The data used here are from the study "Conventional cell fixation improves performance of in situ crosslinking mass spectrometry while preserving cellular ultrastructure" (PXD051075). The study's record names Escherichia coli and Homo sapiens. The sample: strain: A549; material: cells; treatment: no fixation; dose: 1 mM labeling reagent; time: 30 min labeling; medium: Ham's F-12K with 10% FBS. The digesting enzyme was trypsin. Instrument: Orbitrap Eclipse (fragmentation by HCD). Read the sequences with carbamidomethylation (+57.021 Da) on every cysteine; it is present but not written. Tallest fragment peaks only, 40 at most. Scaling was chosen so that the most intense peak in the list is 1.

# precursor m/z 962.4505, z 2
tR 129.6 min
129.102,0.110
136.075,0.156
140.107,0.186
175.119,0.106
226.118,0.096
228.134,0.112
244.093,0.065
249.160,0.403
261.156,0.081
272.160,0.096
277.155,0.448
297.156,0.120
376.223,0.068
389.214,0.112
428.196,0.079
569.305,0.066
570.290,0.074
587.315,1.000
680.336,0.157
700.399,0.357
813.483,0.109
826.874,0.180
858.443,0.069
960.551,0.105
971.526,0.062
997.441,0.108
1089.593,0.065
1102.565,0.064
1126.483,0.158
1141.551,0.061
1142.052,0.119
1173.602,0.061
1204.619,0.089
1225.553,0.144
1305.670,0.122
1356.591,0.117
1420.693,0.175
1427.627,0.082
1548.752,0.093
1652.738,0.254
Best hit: SK[Propionyl]PGAAMVEMADGYAVDR
Estimated confidence: high, 90%
Modified residues: propionylation on K2
Calculated mass: 1922.8866 Da
Bonds covered: 9 of 17
Interpreted peaks:
- 175.12: y1
- 389.21: y3
- 680.34: y6
- 997.44: y9
- 1126.48: y10
- 1225.55: y11
- 1356.59: y12
- 1427.63: y13
- 1652.74: y16
- 826.87: y16^2
- 272.16: b2
- 226.12: int PGA
- 244.09: int ADG
- 297.16: int PGAA
- 428.20: int PGAAM
- 136.08: Imm-Y